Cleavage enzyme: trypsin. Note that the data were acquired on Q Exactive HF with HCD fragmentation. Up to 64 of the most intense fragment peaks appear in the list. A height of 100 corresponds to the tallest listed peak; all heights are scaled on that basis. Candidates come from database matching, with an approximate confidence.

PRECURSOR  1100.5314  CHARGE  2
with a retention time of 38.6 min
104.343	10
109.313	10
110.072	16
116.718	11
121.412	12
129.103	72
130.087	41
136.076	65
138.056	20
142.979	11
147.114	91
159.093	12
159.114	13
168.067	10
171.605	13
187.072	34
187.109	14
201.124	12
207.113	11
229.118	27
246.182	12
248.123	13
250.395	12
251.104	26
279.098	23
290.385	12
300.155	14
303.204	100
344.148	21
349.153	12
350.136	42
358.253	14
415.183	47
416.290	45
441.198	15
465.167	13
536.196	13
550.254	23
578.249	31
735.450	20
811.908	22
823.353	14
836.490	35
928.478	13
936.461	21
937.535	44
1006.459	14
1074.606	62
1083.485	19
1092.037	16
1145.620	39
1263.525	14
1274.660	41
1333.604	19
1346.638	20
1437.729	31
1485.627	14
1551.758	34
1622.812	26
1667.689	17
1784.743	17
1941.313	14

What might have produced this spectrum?
  ADIDYANYEAHTTYGVIGVK (0.99)

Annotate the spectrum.
147.11 [y1+] | 246.18 [y2+] | 303.20 [y3+] | 416.29 [y4+] | 735.45 [y7+] | 836.49 [y8+] | 937.54 [y9+] | 1074.61 [y10+] | 1145.62 [y11+] | 1274.66 [y12+] | 1437.73 [y13+] | 1551.76 [y14+] | 1622.81 [y15+] | 811.91 [y15++] | 187.07 [b2+] | 300.16 [b3+] | 415.18 [b4+] | 578.25 [b5+] | 1263.53 [b11+] | 1784.74 [b16+] | 129.10 [y1-H2O+] | 130.09 [y1-NH3+] | 1667.69 [b15-H2O+] | 550.25 [a5+] | 1092.04 [precursor-NH3++] | 201.12 [int(DI-CO)] | 229.12 [int(DI)] | 251.10 [int(DY-CO)] | 279.10 [int(DY)] | 344.15 [int(DID)] | 349.15 [int(YAN)] | 350.14 [int(DYA)] | 110.07 [imm H] | 136.08 [imm Y]

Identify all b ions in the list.
b2, b3, b4, b5, b11 and b16.

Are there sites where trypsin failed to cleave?
No missed sites.

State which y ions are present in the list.
y1, y2, y3, y4, y7, y8, y9, y10, y11, y12, y13, y14 and y15.

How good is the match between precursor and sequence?
Calculated m/z: 1100.5315; error: -0.1 ppm.